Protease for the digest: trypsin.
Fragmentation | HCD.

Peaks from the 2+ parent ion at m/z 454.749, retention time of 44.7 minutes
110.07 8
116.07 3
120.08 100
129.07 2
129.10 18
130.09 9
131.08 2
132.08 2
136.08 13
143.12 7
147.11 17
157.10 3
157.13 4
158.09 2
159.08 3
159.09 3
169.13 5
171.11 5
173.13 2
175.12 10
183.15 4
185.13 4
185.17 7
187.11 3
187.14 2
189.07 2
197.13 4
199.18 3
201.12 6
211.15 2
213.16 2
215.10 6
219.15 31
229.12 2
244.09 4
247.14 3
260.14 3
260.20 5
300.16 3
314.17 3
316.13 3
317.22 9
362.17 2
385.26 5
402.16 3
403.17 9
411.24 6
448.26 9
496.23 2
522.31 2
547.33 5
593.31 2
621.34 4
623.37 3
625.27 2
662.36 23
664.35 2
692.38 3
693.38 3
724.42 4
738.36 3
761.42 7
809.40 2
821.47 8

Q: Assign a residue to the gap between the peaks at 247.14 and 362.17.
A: The interval measures 115.03 and matches aspartate (D), residue mass 115.03.

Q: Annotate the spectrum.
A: {"120.08": "imm F", "129.10": "y_1-H2O", "130.09": "y_1-NH3", "143.12": "internal-GL-CO", "147.11": "y_1", "171.11": "internal-GL", "187.11": "internal-VD-CO", "189.07": "internal-MG", "215.10": "internal-VD", "219.15": "a_2", "247.14": "b_2", "260.20": "y_2", "314.17": "internal-VDV", "317.22": "y_3", "362.17": "b_3", "403.17": "internal-DVMG", "448.26": "y_4", "547.33": "y_5", "662.36": "y_6", "761.42": "y_7"}

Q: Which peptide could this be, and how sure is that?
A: FVDVMGLK
Confidence: 99%
Competing matches: none found

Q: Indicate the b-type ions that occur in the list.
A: b2 and b3.

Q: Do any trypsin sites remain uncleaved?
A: None.

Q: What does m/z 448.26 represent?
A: m/z 448.26 = y_4; the last 4 residues (MGLK), charge 1+.

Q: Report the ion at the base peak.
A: m/z 120.08: imm F, the immonium ion of phenylalanine.